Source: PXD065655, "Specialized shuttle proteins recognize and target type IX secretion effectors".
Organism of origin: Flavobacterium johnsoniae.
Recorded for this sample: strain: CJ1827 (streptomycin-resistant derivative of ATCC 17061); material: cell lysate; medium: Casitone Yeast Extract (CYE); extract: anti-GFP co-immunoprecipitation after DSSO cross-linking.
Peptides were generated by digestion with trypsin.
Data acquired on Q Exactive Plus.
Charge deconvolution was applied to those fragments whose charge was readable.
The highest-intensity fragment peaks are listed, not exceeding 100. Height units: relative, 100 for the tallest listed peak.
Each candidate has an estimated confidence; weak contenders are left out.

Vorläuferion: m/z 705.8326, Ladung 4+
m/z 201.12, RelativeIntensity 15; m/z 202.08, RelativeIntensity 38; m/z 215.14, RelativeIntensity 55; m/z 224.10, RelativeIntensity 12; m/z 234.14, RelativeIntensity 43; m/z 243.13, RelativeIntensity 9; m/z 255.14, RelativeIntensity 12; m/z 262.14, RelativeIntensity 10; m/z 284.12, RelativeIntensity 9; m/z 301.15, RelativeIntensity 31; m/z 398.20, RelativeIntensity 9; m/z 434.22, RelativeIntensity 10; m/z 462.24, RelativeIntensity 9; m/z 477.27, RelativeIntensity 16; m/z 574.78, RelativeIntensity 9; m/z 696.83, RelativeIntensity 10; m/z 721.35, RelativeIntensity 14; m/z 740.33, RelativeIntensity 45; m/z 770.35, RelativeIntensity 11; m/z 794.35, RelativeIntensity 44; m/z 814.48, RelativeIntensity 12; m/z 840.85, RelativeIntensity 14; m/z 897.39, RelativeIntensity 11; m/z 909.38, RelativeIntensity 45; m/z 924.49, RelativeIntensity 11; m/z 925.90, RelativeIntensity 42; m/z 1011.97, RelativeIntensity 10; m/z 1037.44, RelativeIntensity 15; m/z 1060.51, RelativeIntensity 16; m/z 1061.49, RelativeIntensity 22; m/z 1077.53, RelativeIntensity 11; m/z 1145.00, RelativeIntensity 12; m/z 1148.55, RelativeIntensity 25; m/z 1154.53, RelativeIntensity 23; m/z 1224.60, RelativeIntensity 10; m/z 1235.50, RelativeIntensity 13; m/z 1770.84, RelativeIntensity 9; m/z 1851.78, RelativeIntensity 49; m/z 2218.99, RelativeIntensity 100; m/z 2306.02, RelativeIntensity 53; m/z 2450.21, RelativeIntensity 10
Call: NSVTLSPGTLGLSDKDYYN[+0.9840]SDDKDSK
Certainty: high
Mods: deamidation on N19 | Theoretical neutral mass: 2819.2985 Da | Intensity explained: 66% | Bond coverage: 13 of 25 | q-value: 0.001 | Taxon: Flavobacterium johnsoniae | Observed mass: 2819.301 Da | Residues the ladder does not order: N1-S2, T4-L5, G8-L10, S13-D16, S20-D22, K23-D24, S25-K26
Identified fragments: 234.14 is y2+; 477.27 is y4+; 794.35 is y7+; 909.38 is y8+; 1235.50 is y10+; 840.85 is y14++; 897.39 is y15++; 925.90 is y16++; 1061.49 is y19++; 2218.99 is y20+; 740.33 is y20+++; 2306.02 is y21+; 202.08 is b2+; 301.15 is b3+; 1145.00 is y21-NH3++; 284.12 is b3-NH3+; 201.12 is int. VT; 215.14 is int. TL